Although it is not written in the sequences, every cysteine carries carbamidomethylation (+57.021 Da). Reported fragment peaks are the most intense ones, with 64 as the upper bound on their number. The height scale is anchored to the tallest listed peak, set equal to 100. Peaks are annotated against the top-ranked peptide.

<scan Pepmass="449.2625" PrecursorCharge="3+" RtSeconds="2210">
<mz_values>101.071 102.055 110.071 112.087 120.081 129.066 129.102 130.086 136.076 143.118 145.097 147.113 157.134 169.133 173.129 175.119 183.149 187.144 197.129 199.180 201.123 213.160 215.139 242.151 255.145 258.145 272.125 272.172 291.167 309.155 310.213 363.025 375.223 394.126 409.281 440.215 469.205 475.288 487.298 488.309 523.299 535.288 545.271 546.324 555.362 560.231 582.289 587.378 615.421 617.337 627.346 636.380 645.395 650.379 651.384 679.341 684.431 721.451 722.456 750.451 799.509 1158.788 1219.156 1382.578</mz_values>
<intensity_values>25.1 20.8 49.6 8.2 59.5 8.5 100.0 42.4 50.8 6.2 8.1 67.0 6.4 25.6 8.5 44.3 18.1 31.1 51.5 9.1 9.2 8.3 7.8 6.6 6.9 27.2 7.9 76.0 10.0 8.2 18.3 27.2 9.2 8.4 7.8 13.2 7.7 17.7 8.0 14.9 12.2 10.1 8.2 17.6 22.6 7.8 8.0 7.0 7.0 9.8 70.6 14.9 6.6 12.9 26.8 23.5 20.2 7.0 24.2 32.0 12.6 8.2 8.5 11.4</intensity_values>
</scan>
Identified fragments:
- 147.113: y1
- 375.223: y3
- 488.309: y4
- 587.378: y5
- 684.431: y6
- 129.102: y1-H2O
- 130.086: y1-NH3
- 258.145: y2-H2O
- 545.271: b5-H2O
- 102.055: immonium E
- 136.076: immonium Y
Top hit: KYPSSVPVIVEK
Estimated confidence: fairly high, 90%
Modifications: none
Elemental formula: C63H104N14O18
Calculated monoisotopic mass: 1344.7653 Da
Precursor error: +0.3 ppm
Intensity explained: 28%
Backbone bonds with an ion: 5 of 11
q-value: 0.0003
Protein match: Putative gaba(A) receptor-associated protein (G4V6Z2)
Neutral mass: 1344.766 Da

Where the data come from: Sample species: Schistosoma mansoni. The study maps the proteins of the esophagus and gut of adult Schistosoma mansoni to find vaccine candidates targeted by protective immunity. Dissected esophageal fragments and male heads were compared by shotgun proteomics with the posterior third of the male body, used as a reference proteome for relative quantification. Proteolysis: trypsin.